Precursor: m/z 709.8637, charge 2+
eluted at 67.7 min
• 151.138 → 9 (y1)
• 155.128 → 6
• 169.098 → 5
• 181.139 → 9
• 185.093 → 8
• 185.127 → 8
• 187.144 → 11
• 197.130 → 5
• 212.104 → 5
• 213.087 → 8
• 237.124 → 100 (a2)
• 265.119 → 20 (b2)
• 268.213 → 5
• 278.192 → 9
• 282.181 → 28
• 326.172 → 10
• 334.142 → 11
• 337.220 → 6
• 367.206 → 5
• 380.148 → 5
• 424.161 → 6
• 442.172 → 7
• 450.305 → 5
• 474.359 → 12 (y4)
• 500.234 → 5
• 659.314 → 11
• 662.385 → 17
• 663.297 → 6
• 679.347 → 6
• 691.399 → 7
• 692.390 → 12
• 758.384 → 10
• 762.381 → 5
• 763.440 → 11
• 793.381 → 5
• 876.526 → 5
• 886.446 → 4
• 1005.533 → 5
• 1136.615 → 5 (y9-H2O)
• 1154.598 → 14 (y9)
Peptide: TYEQM[Oxidation]EFPLLK[Label:2H(4)] [speculative, 30%] / none of these [fair, 70%]
Neutral mass: 1417.713 Da

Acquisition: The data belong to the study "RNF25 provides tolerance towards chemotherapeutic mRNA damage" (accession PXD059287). Sample organism: Homo sapiens. The peptides come from proteins digested with trypsin. Mass spectrometer: Q Exactive Plus. Fragmentation method: HCD.